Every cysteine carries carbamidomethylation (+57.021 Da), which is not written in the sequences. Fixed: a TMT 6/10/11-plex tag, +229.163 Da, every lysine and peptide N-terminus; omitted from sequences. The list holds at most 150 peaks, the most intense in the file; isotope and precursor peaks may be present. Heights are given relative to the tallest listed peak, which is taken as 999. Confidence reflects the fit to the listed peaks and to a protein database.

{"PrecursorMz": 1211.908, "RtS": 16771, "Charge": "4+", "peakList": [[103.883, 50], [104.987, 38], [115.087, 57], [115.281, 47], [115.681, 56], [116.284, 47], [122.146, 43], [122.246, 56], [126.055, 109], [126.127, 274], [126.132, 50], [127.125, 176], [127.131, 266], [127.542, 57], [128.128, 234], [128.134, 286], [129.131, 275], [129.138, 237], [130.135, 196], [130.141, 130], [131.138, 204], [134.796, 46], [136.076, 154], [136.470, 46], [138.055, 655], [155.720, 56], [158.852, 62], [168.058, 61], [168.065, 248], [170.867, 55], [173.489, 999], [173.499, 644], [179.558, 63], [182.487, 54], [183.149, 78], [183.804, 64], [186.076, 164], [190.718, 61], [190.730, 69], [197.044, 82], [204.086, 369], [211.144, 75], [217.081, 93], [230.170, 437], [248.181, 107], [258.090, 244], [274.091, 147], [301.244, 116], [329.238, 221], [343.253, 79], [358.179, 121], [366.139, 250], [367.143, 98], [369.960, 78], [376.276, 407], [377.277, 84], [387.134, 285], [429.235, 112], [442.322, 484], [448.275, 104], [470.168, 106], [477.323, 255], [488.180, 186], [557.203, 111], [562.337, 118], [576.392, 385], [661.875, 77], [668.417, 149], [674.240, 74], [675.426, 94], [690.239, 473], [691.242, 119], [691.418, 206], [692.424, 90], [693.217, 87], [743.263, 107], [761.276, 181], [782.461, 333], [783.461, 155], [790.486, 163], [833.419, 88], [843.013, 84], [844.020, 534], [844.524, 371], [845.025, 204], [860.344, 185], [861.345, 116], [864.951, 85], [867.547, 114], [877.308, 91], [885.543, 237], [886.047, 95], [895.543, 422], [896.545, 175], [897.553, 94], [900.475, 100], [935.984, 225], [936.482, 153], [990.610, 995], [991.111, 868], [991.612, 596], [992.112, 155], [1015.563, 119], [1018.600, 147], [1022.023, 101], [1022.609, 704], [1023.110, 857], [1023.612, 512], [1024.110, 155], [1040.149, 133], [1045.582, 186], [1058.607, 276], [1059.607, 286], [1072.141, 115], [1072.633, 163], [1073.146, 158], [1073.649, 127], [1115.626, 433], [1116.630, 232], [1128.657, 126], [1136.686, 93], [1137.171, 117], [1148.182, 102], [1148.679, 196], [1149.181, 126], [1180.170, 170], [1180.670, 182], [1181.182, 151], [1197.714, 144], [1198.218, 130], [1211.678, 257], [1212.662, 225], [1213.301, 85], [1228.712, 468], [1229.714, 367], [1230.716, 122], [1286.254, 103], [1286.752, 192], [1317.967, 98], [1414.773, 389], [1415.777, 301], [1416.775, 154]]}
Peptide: VLPENIYGIGEPCETSDAVLVSEVPLM[Oxidation]PTKLEVVDVTK, 99%
PTMs: oxidation on M27 | Calculated monoisotopic mass: 4843.6099 Da
Peak labels:
126.127,reporter ion
126.132,reporter ion
127.125,reporter ion
127.131,reporter ion
128.128,reporter ion
128.134,reporter ion
129.131,reporter ion
129.138,reporter ion
130.135,reporter ion
130.141,reporter ion
131.138,reporter ion
136.076,Imm-Y
230.170,tag ion
301.244,a1
329.238,b1
358.179,int. PLM[Oxidation]
376.276,y1
377.277,y1 isotope
387.134,int. EPC
429.235,int. LVSE
442.322,b2
477.323,y2
488.180,int. PCET
576.392,y3
668.417,b4
690.239,int. PCETSD
691.242,int. PCETSD isotope
691.418,y4
692.424,y4 isotope
782.461,b5
783.461,b5 isotope
790.486,y5
844.020,y11^2+
844.524,y11^2+ isotope
845.025,y11^2+ 2nd isotope
867.547,a6
895.543,b6
896.545,b6 isotope
897.553,b6 2nd isotope
990.610,y14-CH4SO^2+
991.111,y14-CH4SO^2+ isotope
991.612,y14-CH4SO^2+ 2nd isotope
992.112,y14-CH4SO^2+ 3rd isotope
1018.600,y7
1022.609,y14^2+
1023.110,y14^2+ isotope
1023.612,y14^2+ 2nd isotope
1024.110,y14^2+ 3rd isotope
1040.149,y15-CH4SO^2+
1058.607,b7
1059.607,b7 isotope
1072.141,y15^2+
1072.633,y15^2+ isotope
1115.626,b8
1116.630,b8 isotope
1148.182,y17-CH4SO^2+
1148.679,y17-CH4SO^2+ isotope
1149.181,y17-CH4SO^2+ 2nd isotope
1180.170,y17^2+
1180.670,y17^2+ isotope
1228.712,b9
1229.714,b9 isotope
1230.716,b9 2nd isotope
1286.254,y19^2+
1286.752,y19^2+ isotope
1414.773,b11
1415.777,b11 isotope
1416.775,b11 2nd isotope

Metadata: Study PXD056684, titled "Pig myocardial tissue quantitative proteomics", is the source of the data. Species: Sus scrofa domesticus. The digest was prepared with trypsin. Fragmentation was carried out by HCD, with Orbitrap Fusion as the instrument.